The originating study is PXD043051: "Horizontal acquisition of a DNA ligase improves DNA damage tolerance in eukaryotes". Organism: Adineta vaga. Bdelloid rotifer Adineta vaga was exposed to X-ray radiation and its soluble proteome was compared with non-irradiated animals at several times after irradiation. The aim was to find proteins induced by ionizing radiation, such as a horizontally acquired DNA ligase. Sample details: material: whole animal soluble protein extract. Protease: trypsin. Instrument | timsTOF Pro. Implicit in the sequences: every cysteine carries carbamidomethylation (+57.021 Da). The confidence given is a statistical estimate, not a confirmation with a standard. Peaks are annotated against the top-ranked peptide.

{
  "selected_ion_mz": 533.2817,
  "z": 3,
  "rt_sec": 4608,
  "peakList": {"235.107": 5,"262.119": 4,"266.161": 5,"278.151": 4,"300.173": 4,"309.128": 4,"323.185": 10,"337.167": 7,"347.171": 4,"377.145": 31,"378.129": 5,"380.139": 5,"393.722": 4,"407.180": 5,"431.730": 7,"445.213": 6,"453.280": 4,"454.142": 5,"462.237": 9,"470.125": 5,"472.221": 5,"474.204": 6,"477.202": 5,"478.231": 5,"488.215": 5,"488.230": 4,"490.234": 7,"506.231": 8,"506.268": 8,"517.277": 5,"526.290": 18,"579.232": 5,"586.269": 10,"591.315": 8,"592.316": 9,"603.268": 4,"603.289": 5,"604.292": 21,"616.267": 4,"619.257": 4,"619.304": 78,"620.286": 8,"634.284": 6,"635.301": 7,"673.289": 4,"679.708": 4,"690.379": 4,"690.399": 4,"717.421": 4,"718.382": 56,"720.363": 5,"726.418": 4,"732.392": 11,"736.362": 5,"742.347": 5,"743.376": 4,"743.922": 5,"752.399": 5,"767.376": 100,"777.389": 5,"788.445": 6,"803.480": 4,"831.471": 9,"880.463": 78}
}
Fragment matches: 278.151 y2 +MK, 506.268 y4 +DL, 767.376 y6 +FN, 880.463 y7 +L, 619.304 b5, 718.382 b6 +V, 831.471 b7 +L, 604.292 b10 2+ +FND, 603.289 y5-NH3, 431.730 y7-H2O 2+, 591.315 a5, 262.119 int. FN, 377.145 int. FND, 378.129 int. DDF, 474.204 int. NDLM, 477.202 int. DDFV, 490.234 int. LFND
Matches:
- IKDDFVLFNDLMK, probability 98%
PTMs: none; Mass error: +0.7 ppm; Matched intensity: 62%; Cleavages seen: 6 of 12; Observed mass: 1596.823 Da